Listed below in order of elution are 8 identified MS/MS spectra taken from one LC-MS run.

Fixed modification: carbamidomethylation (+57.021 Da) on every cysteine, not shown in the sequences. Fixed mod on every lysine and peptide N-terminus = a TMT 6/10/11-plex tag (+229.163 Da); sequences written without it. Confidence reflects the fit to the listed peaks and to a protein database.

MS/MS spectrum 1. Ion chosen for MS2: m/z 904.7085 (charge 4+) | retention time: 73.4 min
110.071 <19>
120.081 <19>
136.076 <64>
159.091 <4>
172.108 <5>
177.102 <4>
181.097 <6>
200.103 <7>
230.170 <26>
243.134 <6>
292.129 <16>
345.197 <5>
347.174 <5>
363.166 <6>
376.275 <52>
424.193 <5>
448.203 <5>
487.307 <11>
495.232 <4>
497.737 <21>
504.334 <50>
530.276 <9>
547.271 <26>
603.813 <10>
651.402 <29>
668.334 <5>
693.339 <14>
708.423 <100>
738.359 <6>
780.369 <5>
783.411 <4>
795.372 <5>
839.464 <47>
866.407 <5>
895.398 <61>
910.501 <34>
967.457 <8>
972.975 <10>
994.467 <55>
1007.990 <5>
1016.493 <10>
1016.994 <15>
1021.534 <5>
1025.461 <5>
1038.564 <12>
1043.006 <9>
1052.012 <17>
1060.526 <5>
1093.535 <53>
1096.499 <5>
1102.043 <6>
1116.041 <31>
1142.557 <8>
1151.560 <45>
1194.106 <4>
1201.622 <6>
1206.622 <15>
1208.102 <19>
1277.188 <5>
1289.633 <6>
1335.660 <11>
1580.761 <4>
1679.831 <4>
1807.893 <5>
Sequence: DQGYSDVVLETGSVQHSAQALYQAMGFQK
Confidence: firm, 99%
Modified residues: only the fixed ones; Elemental formula: C153[13C]8H249N39[15N]2O51S; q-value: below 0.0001
Explained peaks:
110.071 <19> H immonium
120.081 <19> F immonium
136.076 <64> Y immonium
159.091 <4> unassigned
172.108 <5> int(AQ-CO)
177.102 <4> unassigned
181.097 <6> unassigned
200.103 <7> int(AQ)
230.170 <26> whole tag
243.134 <6> int(LE)
292.129 <16> int(YQ)
345.197 <5> b1
347.174 <5> unassigned
363.166 <6> int(YQA)
376.275 <52> y1
424.193 <5> int(QHSA)
448.203 <5> unassigned
487.307 <11> y2-NH3
495.232 <4> unassigned
497.737 <21> unassigned
504.334 <50> y2
530.276 <9> b3
547.271 <26> unassigned
603.813 <10> unassigned
651.402 <29> y3
668.334 <5> unassigned
693.339 <14> b4
708.423 <100> y4
738.359 <6> unassigned
780.369 <5> b5
783.411 <4> unassigned
795.372 <5> unassigned
839.464 <47> y5
866.407 <5> unassigned
895.398 <61> b6
910.501 <34> y6
967.457 <8> unassigned
972.975 <10> b16 2+
994.467 <55> b7
1007.990 <5> unassigned
1016.493 <10> b17 2+
1016.994 <15> b17 2+ 13C
1021.534 <5> y7-NH3
1025.461 <5> unassigned
1038.564 <12> y7
1043.006 <9> b18-H2O 2+
1052.012 <17> b18 2+
1060.526 <5> unassigned
1093.535 <53> b8
1096.499 <5> unassigned
1102.043 <6> unassigned
1116.041 <31> b19 2+
1142.557 <8> b20-H2O 2+
1151.560 <45> b20 2+
1194.106 <4> unassigned
1201.622 <6> y8
1206.622 <15> b9
1208.102 <19> b21 2+
1277.188 <5> unassigned
1289.633 <6> b22 2+
1335.660 <11> b10
1580.761 <4> b13
1679.831 <4> b14
1807.893 <5> b15

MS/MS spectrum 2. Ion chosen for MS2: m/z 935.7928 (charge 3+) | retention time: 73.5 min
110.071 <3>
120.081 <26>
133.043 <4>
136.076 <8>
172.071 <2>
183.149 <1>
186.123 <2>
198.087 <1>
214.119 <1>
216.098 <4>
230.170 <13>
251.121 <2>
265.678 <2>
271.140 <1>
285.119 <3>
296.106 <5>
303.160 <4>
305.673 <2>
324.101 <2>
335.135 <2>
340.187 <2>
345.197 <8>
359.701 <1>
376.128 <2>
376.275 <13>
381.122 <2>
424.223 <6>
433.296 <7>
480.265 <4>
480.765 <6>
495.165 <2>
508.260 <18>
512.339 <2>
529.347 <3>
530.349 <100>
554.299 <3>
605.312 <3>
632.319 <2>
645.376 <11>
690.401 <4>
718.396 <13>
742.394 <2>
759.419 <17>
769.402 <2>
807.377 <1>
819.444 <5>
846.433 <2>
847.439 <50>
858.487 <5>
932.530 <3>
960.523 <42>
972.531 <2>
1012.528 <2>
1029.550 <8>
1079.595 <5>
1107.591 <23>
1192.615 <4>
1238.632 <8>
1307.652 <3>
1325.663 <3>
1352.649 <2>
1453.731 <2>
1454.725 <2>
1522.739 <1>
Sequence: DYPLELFMSQCYGNVNDPGK
Confidence: firm, 99%
Modified residues: only the fixed ones; Elemental formula: C119[13C]8H191N27[15N]2O38S2; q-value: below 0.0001
Explained peaks:
110.071 <3> unassigned
120.081 <26> F immonium
133.043 <4> C(cam) immonium
136.076 <8> Y immonium
172.071 <2> int(GN)
183.149 <1> unassigned
186.123 <2> int(NV-CO)
198.087 <1> int(SQ-H2O)
214.119 <1> int(NV)
216.098 <4> int(SQ)
230.170 <13> whole tag
251.121 <2> unassigned
265.678 <2> y3 2+
271.140 <1> int(GNV)
285.119 <3> unassigned
296.106 <5> int(CY-CO)
303.160 <4> unassigned
305.673 <2> unassigned
324.101 <2> int(CY)
335.135 <2> int(YGN)
340.187 <2> int(PLE)
345.197 <8> b1
359.701 <1> unassigned
376.128 <2> int(SQC)
376.275 <13> y1
381.122 <2> int(CYG)
424.223 <6> unassigned
433.296 <7> y2
480.265 <4> a2
480.765 <6> unassigned
495.165 <2> int(CYGN)
508.260 <18> b2
512.339 <2> y3-H2O
529.347 <3> unassigned
530.349 <100> y3
554.299 <3> unassigned
605.312 <3> b3
632.319 <2> unassigned
645.376 <11> y4
690.401 <4> a4
718.396 <13> b4
742.394 <2> y5-NH3
759.419 <17> y5
769.402 <2> unassigned
807.377 <1> unassigned
819.444 <5> a5
846.433 <2> unassigned
847.439 <50> b5
858.487 <5> y6
932.530 <3> a6
960.523 <42> b6
972.531 <2> y7
1012.528 <2> y8-NH3
1029.550 <8> y8
1079.595 <5> a7
1107.591 <23> b7
1192.615 <4> y9
1238.632 <8> b8
1307.652 <3> b9-H2O
1325.663 <3> b9
1352.649 <2> y10
1453.731 <2> b10
1454.725 <2> b10 13C
1522.739 <1> unassigned

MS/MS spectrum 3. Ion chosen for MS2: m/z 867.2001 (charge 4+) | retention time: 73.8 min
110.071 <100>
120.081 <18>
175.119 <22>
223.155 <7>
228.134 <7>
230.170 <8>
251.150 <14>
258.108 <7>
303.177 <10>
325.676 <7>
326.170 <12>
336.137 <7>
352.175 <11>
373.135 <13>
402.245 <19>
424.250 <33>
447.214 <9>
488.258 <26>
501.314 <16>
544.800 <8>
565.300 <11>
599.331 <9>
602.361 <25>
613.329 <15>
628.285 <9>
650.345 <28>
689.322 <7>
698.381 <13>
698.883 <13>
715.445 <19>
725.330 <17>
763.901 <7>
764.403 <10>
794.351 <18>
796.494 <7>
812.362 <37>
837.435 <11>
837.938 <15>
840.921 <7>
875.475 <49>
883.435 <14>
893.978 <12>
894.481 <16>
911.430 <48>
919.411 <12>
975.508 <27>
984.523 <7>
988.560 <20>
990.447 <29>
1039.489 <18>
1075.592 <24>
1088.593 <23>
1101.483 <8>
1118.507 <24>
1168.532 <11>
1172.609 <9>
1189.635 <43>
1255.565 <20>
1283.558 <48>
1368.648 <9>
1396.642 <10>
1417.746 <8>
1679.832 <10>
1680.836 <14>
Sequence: GHPEPLDLHLGMFLPTLLHQATEEQQER
Confidence: firm, 99%
Modified residues: only the fixed ones; Elemental formula: C151[13C]4H242N41[15N]O46S; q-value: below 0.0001
Explained peaks:
110.071 <100> H immonium
120.081 <18> F immonium
175.119 <22> y1
223.155 <7> int(LH-CO)
228.134 <7> unassigned
230.170 <8> whole tag
251.150 <14> int(LH)
258.108 <7> int(EQ)
303.177 <10> unassigned
325.676 <7> b4 2+
326.170 <12> int(PLD)
336.137 <7> int(GMF)
352.175 <11> unassigned
373.135 <13> unassigned
402.245 <19> unassigned
424.250 <33> b2
447.214 <9> unassigned
488.258 <26> b7 2+
501.314 <16> unassigned
544.800 <8> b8 2+
565.300 <11> unassigned
599.331 <9> unassigned
602.361 <25> unassigned
613.329 <15> b9 2+
628.285 <9> y10 2+
650.345 <28> b4
689.322 <7> y5
698.381 <13> b11 2+
698.883 <13> b11 2+ 13C
715.445 <19> unassigned
725.330 <17> unassigned
763.901 <7> b12 2+
764.403 <10> b12 2+ 13C
794.351 <18> unassigned
796.494 <7> unassigned
812.362 <37> unassigned
837.435 <11> b13 2+
837.938 <15> b13 2+ 13C
840.921 <7> unassigned
875.475 <49> unassigned
883.435 <14> unassigned
893.978 <12> b14 2+
894.481 <16> b14 2+ 13C
911.430 <48> unassigned
919.411 <12> y7
975.508 <27> b7
984.523 <7> unassigned
988.560 <20> unassigned
990.447 <29> y8
1039.489 <18> unassigned
1075.592 <24> unassigned
1088.593 <23> b8
1101.483 <8> y9-NH3
1118.507 <24> y9
1168.532 <11> unassigned
1172.609 <9> unassigned
1189.635 <43> unassigned
1255.565 <20> y10
1283.558 <48> unassigned
1368.648 <9> y11
1396.642 <10> unassigned
1417.746 <8> unassigned
1679.832 <10> y14
1680.836 <14> y14 13C

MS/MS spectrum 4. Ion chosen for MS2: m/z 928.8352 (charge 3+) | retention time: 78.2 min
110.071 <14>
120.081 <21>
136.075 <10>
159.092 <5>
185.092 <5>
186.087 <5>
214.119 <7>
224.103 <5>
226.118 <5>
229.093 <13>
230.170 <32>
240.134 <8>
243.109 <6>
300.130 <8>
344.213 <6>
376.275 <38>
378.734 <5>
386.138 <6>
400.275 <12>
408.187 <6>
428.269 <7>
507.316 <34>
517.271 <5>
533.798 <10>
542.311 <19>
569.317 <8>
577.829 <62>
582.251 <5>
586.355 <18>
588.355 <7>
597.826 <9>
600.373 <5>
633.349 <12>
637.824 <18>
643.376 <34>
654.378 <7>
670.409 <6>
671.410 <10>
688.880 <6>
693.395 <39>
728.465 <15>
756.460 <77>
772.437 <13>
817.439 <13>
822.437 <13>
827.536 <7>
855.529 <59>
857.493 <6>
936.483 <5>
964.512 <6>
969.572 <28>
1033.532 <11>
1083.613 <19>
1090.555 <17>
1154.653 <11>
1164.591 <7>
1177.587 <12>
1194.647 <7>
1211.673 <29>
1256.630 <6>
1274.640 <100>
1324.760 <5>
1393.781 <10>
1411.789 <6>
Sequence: GLWGLVNNAGISVPSGPNEWMK
Confidence: firm, 99%
Modified residues: only the fixed ones; Elemental formula: C121[13C]8H200N30[15N]2O34S; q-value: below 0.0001
Explained peaks:
110.071 <14> unassigned
120.081 <21> unassigned
136.075 <10> unassigned
159.092 <5> W immonium
185.092 <5> int(PS)
186.087 <5> int(NA)
214.119 <7> int(VN)
224.103 <5> unassigned
226.118 <5> unassigned
229.093 <13> int(NN)
230.170 <32> whole tag
240.134 <8> unassigned
243.109 <6> int(NAG)
300.130 <8> int(NNA)
344.213 <6> unassigned
376.275 <38> y1
378.734 <5> unassigned
386.138 <6> unassigned
400.275 <12> b2
408.187 <6> unassigned
428.269 <7> unassigned
507.316 <34> y2
517.271 <5> y6 2+
533.798 <10> unassigned
542.311 <19> unassigned
569.317 <8> unassigned
577.829 <62> unassigned
582.251 <5> int(PSGPNE)
586.355 <18> b3
588.355 <7> unassigned
597.826 <9> unassigned
600.373 <5> unassigned
633.349 <12> unassigned
637.824 <18> y9 2+
643.376 <34> b4
654.378 <7> unassigned
670.409 <6> unassigned
671.410 <10> unassigned
688.880 <6> unassigned
693.395 <39> y3
728.465 <15> a5
756.460 <77> b5
772.437 <13> unassigned
817.439 <13> unassigned
822.437 <13> y4
827.536 <7> a6
855.529 <59> b6
857.493 <6> unassigned
936.483 <5> y5
964.512 <6> unassigned
969.572 <28> b7
1033.532 <11> y6
1083.613 <19> b8
1090.555 <17> y7
1154.653 <11> b9
1164.591 <7> unassigned
1177.587 <12> y8
1194.647 <7> b10-NH3
1211.673 <29> b10
1256.630 <6> y9-H2O
1274.640 <100> y9
1324.760 <5> b11
1393.781 <10> b12-H2O
1411.789 <6> b12

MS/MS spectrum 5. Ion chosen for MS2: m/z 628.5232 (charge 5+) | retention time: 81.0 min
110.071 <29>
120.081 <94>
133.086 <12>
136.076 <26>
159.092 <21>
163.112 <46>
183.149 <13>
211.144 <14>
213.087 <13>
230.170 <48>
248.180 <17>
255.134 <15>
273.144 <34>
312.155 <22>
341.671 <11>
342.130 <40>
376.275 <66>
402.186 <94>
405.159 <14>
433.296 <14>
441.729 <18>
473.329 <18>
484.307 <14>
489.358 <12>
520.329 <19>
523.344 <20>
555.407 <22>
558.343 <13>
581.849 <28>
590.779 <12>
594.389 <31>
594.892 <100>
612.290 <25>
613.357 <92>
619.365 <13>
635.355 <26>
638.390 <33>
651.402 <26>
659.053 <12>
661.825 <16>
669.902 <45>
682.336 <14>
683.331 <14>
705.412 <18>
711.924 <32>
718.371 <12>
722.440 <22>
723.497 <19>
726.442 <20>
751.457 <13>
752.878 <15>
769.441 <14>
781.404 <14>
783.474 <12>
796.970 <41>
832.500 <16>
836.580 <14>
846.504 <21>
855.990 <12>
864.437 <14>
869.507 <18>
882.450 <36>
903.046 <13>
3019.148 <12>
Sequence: HGEEVTPEDVLSAAMYPDVFAQFK
Confidence: good, 90%
Modified residues: only the fixed ones; Elemental formula: C137[13C]8H218N30[15N]2O43S; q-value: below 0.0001
Explained peaks:
110.071 <29> H immonium
120.081 <94> F immonium
133.086 <12> unassigned
136.076 <26> Y immonium
159.092 <21> unassigned
163.112 <46> unassigned
183.149 <13> unassigned
211.144 <14> unassigned
213.087 <13> unassigned
230.170 <48> whole tag
248.180 <17> unassigned
255.134 <15> unassigned
273.144 <34> unassigned
312.155 <22> int(PDV)
341.671 <11> b4 2+
342.130 <40> int(PED)
376.275 <66> y1
402.186 <94> unassigned
405.159 <14> unassigned
433.296 <14> unassigned
441.729 <18> b6 2+
473.329 <18> unassigned
484.307 <14> unassigned
489.358 <12> unassigned
520.329 <19> unassigned
523.344 <20> y2
555.407 <22> unassigned
558.343 <13> unassigned
581.849 <28> unassigned
590.779 <12> unassigned
594.389 <31> unassigned
594.892 <100> unassigned
612.290 <25> b9 2+
613.357 <92> unassigned
619.365 <13> unassigned
635.355 <26> unassigned
638.390 <33> unassigned
651.402 <26> y3
659.053 <12> unassigned
661.825 <16> b10 2+
669.902 <45> unassigned
682.336 <14> b4
683.331 <14> unassigned
705.412 <18> y4-NH3
711.924 <32> unassigned
718.371 <12> b11 2+
722.440 <22> y4
723.497 <19> unassigned
726.442 <20> unassigned
751.457 <13> unassigned
752.878 <15> b12-H2O 2+
769.441 <14> unassigned
781.404 <14> b5
783.474 <12> unassigned
796.970 <41> unassigned
832.500 <16> unassigned
836.580 <14> unassigned
846.504 <21> unassigned
855.990 <12> unassigned
864.437 <14> b6-H2O
869.507 <18> y5
882.450 <36> b6
903.046 <13> unassigned
3019.148 <12> unassigned

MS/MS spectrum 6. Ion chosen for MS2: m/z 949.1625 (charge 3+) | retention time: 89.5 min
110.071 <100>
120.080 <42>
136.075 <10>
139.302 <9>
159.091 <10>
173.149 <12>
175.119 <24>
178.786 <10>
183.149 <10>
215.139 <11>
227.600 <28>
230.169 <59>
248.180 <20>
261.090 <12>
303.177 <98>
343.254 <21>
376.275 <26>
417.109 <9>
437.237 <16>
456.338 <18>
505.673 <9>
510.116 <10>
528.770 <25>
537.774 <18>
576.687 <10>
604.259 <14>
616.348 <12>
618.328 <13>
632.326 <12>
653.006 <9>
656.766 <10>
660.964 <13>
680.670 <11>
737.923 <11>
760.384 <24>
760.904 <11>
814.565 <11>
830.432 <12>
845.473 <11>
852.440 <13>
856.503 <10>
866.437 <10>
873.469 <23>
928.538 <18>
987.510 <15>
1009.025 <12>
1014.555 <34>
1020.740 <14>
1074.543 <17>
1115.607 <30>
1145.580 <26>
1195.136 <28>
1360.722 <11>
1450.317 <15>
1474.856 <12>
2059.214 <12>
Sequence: LECQINSALTSFHTALELAVDQR
Confidence: firm, 99%
Modified residues: only the fixed ones; Elemental formula: C120[13C]4H202N33[15N]O40S; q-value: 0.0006
Explained peaks:
110.071 <100> H immonium
120.080 <42> F immonium
136.075 <10> unassigned
139.302 <9> unassigned
159.091 <10> unassigned
173.149 <12> unassigned
175.119 <24> y1
178.786 <10> unassigned
183.149 <10> unassigned
215.139 <11> int(LT)
227.600 <28> unassigned
230.169 <59> whole tag
248.180 <20> unassigned
261.090 <12> unassigned
303.177 <98> y2
343.254 <21> b1
376.275 <26> unassigned
417.109 <9> unassigned
437.237 <16> unassigned
456.338 <18> unassigned
505.673 <9> unassigned
510.116 <10> unassigned
528.770 <25> unassigned
537.774 <18> unassigned
576.687 <10> unassigned
604.259 <14> unassigned
616.348 <12> unassigned
618.328 <13> unassigned
632.326 <12> b3
653.006 <9> unassigned
656.766 <10> unassigned
660.964 <13> unassigned
680.670 <11> unassigned
737.923 <11> unassigned
760.384 <24> b4
760.904 <11> unassigned
814.565 <11> unassigned
830.432 <12> y7
845.473 <11> a5
852.440 <13> unassigned
856.503 <10> unassigned
866.437 <10> unassigned
873.469 <23> b5
928.538 <18> unassigned
987.510 <15> b6
1009.025 <12> unassigned
1014.555 <34> y9
1020.740 <14> unassigned
1074.543 <17> b7
1115.607 <30> y10
1145.580 <26> b8
1195.136 <28> unassigned
1360.722 <11> unassigned
1450.317 <15> unassigned
1474.856 <12> unassigned
2059.214 <12> unassigned

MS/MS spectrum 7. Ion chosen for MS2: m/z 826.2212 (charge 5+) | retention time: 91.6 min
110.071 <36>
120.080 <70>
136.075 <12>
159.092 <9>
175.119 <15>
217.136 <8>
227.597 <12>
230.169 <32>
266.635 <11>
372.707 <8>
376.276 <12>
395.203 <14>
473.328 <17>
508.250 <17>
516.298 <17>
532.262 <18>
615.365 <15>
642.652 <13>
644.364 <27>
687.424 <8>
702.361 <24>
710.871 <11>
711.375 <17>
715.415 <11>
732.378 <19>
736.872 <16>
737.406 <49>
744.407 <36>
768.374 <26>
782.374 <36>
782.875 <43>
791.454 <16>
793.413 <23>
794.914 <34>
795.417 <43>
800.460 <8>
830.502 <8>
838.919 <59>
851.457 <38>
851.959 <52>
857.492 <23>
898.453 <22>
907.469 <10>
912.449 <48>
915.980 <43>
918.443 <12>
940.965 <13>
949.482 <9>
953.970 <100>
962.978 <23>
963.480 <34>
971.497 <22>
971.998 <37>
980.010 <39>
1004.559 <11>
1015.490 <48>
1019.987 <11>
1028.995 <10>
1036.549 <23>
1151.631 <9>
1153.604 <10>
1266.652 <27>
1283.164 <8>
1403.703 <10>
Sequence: AAGSVELFFDHCLFTMLQELDKTPGESLHGYR
Confidence: firm, 99%
Modified residues: only the fixed ones; Elemental formula: C180[13C]8H286N44[15N]2O54S2; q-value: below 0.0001
Explained peaks:
110.071 <36> H immonium
120.080 <70> F immonium
136.075 <12> Y immonium
159.092 <9> unassigned
175.119 <15> y1
217.136 <8> unassigned
227.597 <12> unassigned
230.169 <32> whole tag
266.635 <11> y4 2+
372.707 <8> unassigned
376.276 <12> unassigned
395.203 <14> y3
473.328 <17> unassigned
508.250 <17> y9 2+
516.298 <17> b4
532.262 <18> y4
615.365 <15> b5
642.652 <13> unassigned
644.364 <27> unassigned
687.424 <8> int(LDKT)
702.361 <24> b11 2+
710.871 <11> unassigned
711.375 <17> unassigned
715.415 <11> int(ELDK)
732.378 <19> y6
736.872 <16> unassigned
737.406 <49> y11 2+
744.407 <36> b6
768.374 <26> unassigned
782.374 <36> b12 2+
782.875 <43> b12 2+ 13C
791.454 <16> unassigned
793.413 <23> unassigned
794.914 <34> y12 2+
795.417 <43> y12 2+ 13C
800.460 <8> unassigned
830.502 <8> unassigned
838.919 <59> b13 2+
851.457 <38> y13 2+
851.959 <52> y13 2+ 13C
857.492 <23> b7
898.453 <22> unassigned
907.469 <10> y14-NH3 2+
912.449 <48> b14 2+
915.980 <43> y14 2+
918.443 <12> y8
940.965 <13> unassigned
949.482 <9> unassigned
953.970 <100> b15-H2O 2+
962.978 <23> b15 2+
963.480 <34> b15 2+ 13C
971.497 <22> y15-NH3 2+
971.998 <37> y15-NH3 2+ 13C
980.010 <39> y15 2+
1004.559 <11> b8
1015.490 <48> y9
1019.987 <11> unassigned
1028.995 <10> unassigned
1036.549 <23> y16 2+
1151.631 <9> b9
1153.604 <10> unassigned
1266.652 <27> b10
1283.164 <8> unassigned
1403.703 <10> b11

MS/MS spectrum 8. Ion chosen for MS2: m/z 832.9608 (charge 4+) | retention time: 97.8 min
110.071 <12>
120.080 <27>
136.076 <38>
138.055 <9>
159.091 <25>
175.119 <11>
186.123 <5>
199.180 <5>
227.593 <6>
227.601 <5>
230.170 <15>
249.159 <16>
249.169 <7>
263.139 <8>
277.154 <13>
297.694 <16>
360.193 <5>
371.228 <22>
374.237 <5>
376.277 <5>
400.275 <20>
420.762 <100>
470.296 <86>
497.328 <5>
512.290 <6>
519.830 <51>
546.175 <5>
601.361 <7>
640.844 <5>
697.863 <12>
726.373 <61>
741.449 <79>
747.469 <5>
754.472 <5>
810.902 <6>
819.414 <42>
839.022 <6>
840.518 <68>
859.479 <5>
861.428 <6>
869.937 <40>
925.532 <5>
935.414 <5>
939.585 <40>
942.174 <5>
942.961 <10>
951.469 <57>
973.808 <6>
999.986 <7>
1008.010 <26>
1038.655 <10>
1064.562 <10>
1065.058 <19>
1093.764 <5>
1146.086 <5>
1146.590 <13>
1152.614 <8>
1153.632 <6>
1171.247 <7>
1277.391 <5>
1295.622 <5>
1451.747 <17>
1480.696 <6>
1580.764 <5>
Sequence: VAPPFVVVYLIYTWGNQEFEQSKR
Confidence: firm, 99%
Modified residues: only the fixed ones; Elemental formula: C153[13C]8H240N34[15N]2O40; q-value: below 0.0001
Explained peaks:
110.071 <12> unassigned
120.080 <27> F immonium
136.076 <38> Y immonium
138.055 <9> unassigned
159.091 <25> W immonium
175.119 <11> y1
186.123 <5> unassigned
199.180 <5> unassigned
227.593 <6> unassigned
227.601 <5> unassigned
230.170 <15> whole tag
249.159 <16> int(YL-CO)
249.169 <7> unassigned
263.139 <8> int(VY)
277.154 <13> int(YL)
297.694 <16> unassigned
360.193 <5> unassigned
371.228 <22> unassigned
374.237 <5> y4 2+
376.277 <5> unassigned
400.275 <20> b2
420.762 <100> unassigned
470.296 <86> unassigned
497.328 <5> b3
512.290 <6> y6 2+
519.830 <51> unassigned
546.175 <5> unassigned
601.361 <7> unassigned
640.844 <5> y8 2+
697.863 <12> y9 2+
726.373 <61> y10 2+
741.449 <79> b5
747.469 <5> y4
754.472 <5> unassigned
810.902 <6> y11-NH3 2+
819.414 <42> y11 2+
839.022 <6> unassigned
840.518 <68> b6
859.479 <5> y5-NH3
861.428 <6> y12-NH3 2+
869.937 <40> y12 2+
925.532 <5> unassigned
935.414 <5> unassigned
939.585 <40> b7
942.174 <5> unassigned
942.961 <10> y13-NH3 2+
951.469 <57> y13 2+
973.808 <6> unassigned
999.986 <7> unassigned
1008.010 <26> y14 2+
1038.655 <10> b8
1064.562 <10> y15 2+
1065.058 <19> y15 2+ 13C
1093.764 <5> unassigned
1146.086 <5> y16 2+
1146.590 <13> y16 2+ 13C
1152.614 <8> y7
1153.632 <6> unassigned
1171.247 <7> unassigned
1277.391 <5> unassigned
1295.622 <5> unassigned
1451.747 <17> y10
1480.696 <6> unassigned
1580.764 <5> unassigned

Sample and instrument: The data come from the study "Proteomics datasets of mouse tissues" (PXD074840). Organism of origin: Mus musculus. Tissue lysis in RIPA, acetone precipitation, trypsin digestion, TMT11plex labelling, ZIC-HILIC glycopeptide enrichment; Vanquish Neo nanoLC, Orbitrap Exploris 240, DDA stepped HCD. Conditions of this sample: strain: C57BL/6N; sex: male and female mixed in TMT set. Protein digestion was performed with trypsin. Precursors were fragmented using HCD; instrument: Orbitrap Exploris 240.